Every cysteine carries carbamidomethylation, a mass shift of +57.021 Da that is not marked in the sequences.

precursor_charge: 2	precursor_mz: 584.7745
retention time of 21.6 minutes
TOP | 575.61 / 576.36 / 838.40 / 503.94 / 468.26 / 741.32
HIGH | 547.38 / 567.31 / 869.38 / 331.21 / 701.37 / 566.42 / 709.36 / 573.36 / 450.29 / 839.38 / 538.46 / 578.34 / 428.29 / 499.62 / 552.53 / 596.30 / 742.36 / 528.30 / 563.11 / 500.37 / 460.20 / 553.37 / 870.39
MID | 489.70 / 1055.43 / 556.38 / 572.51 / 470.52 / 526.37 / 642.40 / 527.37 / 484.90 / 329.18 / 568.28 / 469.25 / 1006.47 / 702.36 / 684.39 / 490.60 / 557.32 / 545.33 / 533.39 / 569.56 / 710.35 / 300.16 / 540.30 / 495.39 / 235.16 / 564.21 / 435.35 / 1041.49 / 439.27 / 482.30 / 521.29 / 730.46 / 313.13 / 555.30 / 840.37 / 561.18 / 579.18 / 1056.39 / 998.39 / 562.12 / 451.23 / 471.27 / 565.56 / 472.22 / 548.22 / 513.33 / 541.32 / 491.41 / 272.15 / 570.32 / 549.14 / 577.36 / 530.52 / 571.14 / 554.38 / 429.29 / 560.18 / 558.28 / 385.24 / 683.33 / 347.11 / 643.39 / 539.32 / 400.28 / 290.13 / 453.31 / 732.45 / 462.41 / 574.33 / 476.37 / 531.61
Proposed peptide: LGECLQHPASG
Posterior probability: 0.99
Modified residues: only the fixed ones
Molecular formula: C48H77N15O17S
Share of listed intensity explained: 47%
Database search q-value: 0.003
Precursor neutral mass: 1167.534 Da
Peak assignments: a3 = 272.15 | b3 = 300.16 | y4-H2O = 313.13 | y4 = 331.21 | y8++ = 435.35 | b4 = 460.20 | y5 = 468.26 | y5 iso1 = 469.25 | b9++ = 503.94 | y10++ = 528.30 | a5 = 545.33 | b10++ = 547.38 | b5-H2O = 555.30 | b5 = 573.36 | b5 iso1 = 574.33 | precursor-H2O++ = 575.61 | y6-H2O = 578.34 | y6-H2O iso1 = 579.18 | y6 = 596.30 | b6-H2O = 683.33 | b6 = 701.37 | b6 iso1 = 702.36 | y7 = 709.36 | y7 iso1 = 710.35 | b7 = 838.40 | b7 iso1 = 839.38 | y8 = 869.38 | y8 iso1 = 870.39 | y9 = 998.39 | b9 = 1006.47 | y10 = 1055.43 | y10 iso1 = 1056.39

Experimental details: Conditions of this sample: run type: standard; material: synthetic tryptic peptide pool. Fragmentation: CID; instrument: Orbitrap Fusion ETD. Fragment tolerance: 0.5 m/z. Sample: chemically synthesised peptides.